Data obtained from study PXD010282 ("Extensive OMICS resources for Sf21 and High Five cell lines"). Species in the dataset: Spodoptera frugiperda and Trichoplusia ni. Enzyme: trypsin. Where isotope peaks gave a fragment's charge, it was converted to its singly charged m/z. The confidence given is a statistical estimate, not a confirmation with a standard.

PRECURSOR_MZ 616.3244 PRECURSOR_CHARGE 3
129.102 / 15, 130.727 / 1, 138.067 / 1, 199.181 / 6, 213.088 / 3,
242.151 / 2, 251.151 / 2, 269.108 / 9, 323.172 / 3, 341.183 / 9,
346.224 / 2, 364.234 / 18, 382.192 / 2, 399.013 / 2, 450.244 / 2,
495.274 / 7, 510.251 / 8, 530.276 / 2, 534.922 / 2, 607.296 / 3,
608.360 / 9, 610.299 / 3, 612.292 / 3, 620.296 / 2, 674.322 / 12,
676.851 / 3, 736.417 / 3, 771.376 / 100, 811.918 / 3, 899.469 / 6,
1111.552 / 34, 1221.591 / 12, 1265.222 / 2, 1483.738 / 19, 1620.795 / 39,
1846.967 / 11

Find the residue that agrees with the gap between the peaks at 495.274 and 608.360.
Taking the difference yields 113.086, in agreement with leucine or isoleucine (L/I), residue mass 113.084.

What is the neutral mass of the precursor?
Using (m/z − 1.00728) × 3, the mass is 1845.951 Da.

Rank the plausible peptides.
LLHMLQPDKPGSSNGPR
Assignment confidence: almost certain, 99%

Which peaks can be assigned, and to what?
199.181 (a2), 213.088 (int PD), 242.151 (int LQ), 251.151 (int LH), 269.108 (int HM), 341.183 (int PDK), 346.224 (b3-H2O), 364.234 (b3), 382.192 (int LHM), 450.244 (y9++), 495.274 (b4), 510.251 (int HMLQ), 530.276 (y5), 608.360 (b5), 674.322 (y7), 676.851 (y13++), 736.417 (b6), 771.376 (y8), 899.469 (y9), 1111.552 (y11), 1221.591 (y12-H2O), 1483.738 (y14), 1620.795 (y15), 1846.967 (prec)

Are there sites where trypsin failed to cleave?
Zero missed sites.

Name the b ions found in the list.
b3, b4, b5 and b6.

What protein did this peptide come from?
ATP-binding cassette sub-family F member 3 (LOC118267339, A0A9R0D1U9, Spodoptera frugiperda), residues 66 to 82 (shared; other genes: 2).

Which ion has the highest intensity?
m/z 771.376 is y8: the last 8 residues (PGSSNGPR), charge 1+.